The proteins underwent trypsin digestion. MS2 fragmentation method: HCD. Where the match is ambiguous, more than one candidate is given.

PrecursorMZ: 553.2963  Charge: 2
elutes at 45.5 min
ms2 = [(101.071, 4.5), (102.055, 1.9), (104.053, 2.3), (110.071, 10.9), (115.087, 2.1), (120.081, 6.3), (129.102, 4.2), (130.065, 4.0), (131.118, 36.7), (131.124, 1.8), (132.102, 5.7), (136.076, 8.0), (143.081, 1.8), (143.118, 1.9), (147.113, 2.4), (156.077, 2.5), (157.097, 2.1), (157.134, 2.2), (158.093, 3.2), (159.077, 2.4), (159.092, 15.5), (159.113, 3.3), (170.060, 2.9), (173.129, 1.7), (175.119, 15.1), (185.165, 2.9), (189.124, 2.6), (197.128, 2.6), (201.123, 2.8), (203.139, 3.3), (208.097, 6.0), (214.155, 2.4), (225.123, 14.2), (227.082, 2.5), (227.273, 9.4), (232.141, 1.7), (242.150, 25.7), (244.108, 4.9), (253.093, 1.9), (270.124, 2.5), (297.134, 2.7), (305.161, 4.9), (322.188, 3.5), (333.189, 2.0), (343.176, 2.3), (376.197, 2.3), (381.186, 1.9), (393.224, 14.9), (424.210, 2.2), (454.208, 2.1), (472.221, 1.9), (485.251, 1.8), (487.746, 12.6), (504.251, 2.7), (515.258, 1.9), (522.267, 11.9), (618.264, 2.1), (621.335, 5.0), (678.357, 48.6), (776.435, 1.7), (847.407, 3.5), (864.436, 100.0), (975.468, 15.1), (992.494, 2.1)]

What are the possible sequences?
* LQWGVEAFR 99%

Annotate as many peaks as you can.
175.12 = y1; 322.19 = y2; 393.22 = y3; 522.27 = y4; 621.34 = y5; 678.36 = y6; 864.44 = y7; 992.49 = y8; 242.15 = b2; 485.25 = b4; 158.09 = y1-NH3; 305.16 = y2-NH3; 376.20 = y3-NH3; 504.25 = y4-H2O; 847.41 = y7-NH3; 424.21 = y7-NH3(2+); 975.47 = y8-NH3; 487.75 = y8-H2O(2+); 225.12 = b2-NH3; 214.16 = a2; 129.10 = int GV-CO; 157.10 = int GV; 244.11 = int WG; 343.18 = int WGV; 472.22 = int WGVE; 101.07 = Q immonium; 102.06 = E immonium; 120.08 = F immonium; 159.09 = W immonium

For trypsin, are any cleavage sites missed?
The peptide contains none.

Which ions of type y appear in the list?
y1, y2, y3, y4, y5, y6, y7 and y8.

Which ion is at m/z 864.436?
The peak at m/z 864.436 comes from y7, that is, the last 7 residues (WGVEAFR), charge 1+.

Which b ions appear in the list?
b2 and b4.